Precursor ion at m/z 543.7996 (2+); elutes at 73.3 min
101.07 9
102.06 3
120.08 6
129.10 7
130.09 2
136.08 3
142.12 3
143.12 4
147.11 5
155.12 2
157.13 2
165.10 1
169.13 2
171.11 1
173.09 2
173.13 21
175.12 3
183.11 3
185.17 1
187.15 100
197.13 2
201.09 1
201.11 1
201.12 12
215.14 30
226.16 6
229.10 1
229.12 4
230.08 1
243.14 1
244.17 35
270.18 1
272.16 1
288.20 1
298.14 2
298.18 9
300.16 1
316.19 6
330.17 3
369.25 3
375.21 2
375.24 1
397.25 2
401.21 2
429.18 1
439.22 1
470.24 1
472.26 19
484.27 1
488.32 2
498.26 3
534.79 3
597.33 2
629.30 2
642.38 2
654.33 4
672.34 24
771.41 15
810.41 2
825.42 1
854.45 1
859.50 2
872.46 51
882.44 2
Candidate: TLTVEAPMPK
Match confidence: near certain
Not ruled out: none
Mods: none
Formula: C48H83N11O15S
Theoretical neutral mass: 1085.5791 Da
Precursor mass error: +5.1 ppm
Bonds covered: 7 of 9
Protein match: Heat shock protein beta-1 (HSPB1, P04792)
Position in protein: 162-171
Protein's organism: Homo sapiens
Neutral mass: 1085.585 Da
Fragment annotation:
102.06  imm. E
129.10  y1-H2O
130.09  y1-NH3
147.11  y1
173.09  internal EA-CO
173.13  internal TV-CO
183.11  internal TV-H2O
187.15  a2
197.13  b2-H2O
201.09  internal EA
201.11  internal PM-CO
201.12  internal TV
215.14  b2
226.16  y2-H2O
229.10  internal PM
229.12  internal VE
244.17  y2
298.14  internal EAP
298.18  b3-H2O
300.16  internal VEA
316.19  b3
330.17  internal TVE
375.21  y3
397.25  b4-H2O
401.21  internal TVEA
429.18  internal EAPM
472.26  y4
484.27  y9-H2O^2
534.79  p-H2O^2
597.33  b6-H2O
654.33  y6-H2O
672.34  y6
771.41  y7
825.42  b8-H2O
854.45  y8-H2O
872.46  y8

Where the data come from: The sample is from Homo sapiens. Recorded for this sample: material: saliva; clinical group: healthy; fraction: 2. MS2 fragmentation method: HCD.